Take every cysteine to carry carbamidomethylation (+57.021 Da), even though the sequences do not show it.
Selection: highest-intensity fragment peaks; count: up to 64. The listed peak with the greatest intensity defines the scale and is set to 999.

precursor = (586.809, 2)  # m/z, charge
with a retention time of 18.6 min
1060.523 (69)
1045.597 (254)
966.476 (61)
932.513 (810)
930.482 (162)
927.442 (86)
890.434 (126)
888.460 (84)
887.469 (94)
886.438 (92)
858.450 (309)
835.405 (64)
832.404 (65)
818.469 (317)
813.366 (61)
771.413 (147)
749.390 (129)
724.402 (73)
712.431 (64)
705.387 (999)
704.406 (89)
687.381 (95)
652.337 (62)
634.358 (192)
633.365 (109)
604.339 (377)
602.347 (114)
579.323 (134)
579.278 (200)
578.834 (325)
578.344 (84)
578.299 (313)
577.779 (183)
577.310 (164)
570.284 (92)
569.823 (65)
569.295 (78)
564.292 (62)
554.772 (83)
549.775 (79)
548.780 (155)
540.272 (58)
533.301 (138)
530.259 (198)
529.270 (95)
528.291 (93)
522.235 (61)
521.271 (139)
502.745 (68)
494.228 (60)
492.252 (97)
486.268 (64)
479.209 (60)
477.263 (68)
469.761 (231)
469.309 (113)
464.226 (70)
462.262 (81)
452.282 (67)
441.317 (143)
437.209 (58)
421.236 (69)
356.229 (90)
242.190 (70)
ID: SNISHLCLTK
Estimated confidence: probable
PTMs: only the fixed ones; Elemental formula: C49H85N15O16S; Matched intensity: 14%; Precursor neutral mass: 1171.603 Da; Order not shown by the fragments: S1-N2, C7-K10
Annotated peaks: {"477.263": "y8-H2O²⁺", "486.268": "y8²⁺", "521.271": "y4", "578.299": "p-NH3²⁺", "634.358": "y5", "652.337": "b6", "771.413": "y6", "858.450": "y7"}

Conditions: Taxon: Flavobacterium sp. F52. Sample details: material: whole cells; medium: minimal A medium with glucose. Proteins were proteolysed with trypsin. Which instrument? Orbitrap Fusion.